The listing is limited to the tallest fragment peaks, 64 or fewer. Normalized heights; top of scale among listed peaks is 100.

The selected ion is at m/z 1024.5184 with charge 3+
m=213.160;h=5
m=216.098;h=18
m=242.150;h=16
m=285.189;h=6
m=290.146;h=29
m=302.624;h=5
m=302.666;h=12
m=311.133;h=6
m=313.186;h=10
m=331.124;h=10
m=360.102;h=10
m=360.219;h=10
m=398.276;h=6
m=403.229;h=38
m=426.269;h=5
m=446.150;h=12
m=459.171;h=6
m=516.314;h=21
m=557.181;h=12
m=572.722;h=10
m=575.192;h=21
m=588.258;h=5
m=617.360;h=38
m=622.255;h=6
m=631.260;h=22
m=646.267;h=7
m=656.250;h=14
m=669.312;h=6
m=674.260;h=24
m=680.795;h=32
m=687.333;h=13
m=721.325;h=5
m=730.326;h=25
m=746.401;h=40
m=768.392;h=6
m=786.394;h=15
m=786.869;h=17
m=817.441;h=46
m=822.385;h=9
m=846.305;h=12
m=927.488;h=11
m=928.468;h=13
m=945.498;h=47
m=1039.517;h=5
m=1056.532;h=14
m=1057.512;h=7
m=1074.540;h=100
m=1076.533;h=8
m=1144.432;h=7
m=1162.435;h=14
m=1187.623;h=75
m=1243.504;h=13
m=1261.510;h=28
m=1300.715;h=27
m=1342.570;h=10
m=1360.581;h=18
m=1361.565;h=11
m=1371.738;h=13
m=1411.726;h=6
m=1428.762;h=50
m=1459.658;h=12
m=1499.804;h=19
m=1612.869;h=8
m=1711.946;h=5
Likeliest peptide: SQDDEVGDGTTGVVVLAGALLEQAETLLDR [almost certain]
Modifications: none
Elemental formula: C129H215N35O51
Calculated mass: 3070.5306 Da
Mass error: +0.9 ppm
Bond coverage: 23 of 29
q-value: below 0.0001
Taxon: Echinococcus multilocularis
Ion assignments: 213.160 [internal-VL]; 216.098 [b2]; 242.150 [internal-LAG]; 290.146 [y2]; 313.186 [internal-LAGA]; 331.124 [b3]; 360.102 [internal-DDE]; 403.229 [y3]; 446.150 [b4]; 459.171 [internal-DDEV]; 516.314 [y4]; 557.181 [b5-H2O]; 575.192 [b5]; 617.360 [y5]; 646.267 [a6]; 656.250 [b6-H2O]; 674.260 [b6]; 746.401 [y6]; 817.441 [y7]; 846.305 [b8]; 927.488 [y8-H2O]; 928.468 [y8-NH3]; 945.498 [y8]; 1056.532 [y9-H2O]; 1057.512 [y9-NH3]; 1074.540 [y9]; 1144.432 [b12-H2O]; 1162.435 [b12]; 1187.623 [y10]; 1243.504 [b13-H2O]; 1261.510 [b13]; 1300.715 [y11]; 1342.570 [b14-H2O]; 1360.581 [b14]; 1371.738 [y12]; 1411.726 [y13-NH3]; 1428.762 [y13]; 1459.658 [b15]; 1499.804 [y14]; 1612.869 [y15]; 1711.946 [y16]

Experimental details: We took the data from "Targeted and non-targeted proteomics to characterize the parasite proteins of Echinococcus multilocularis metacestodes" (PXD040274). Organism: Echinococcus multilocularis. Recorded for this sample: material: metacestode vesicle tissue; method: nanoLC C18, Q Exactive, data-dependent label-free. Digested with trypsin. These are HCD spectra.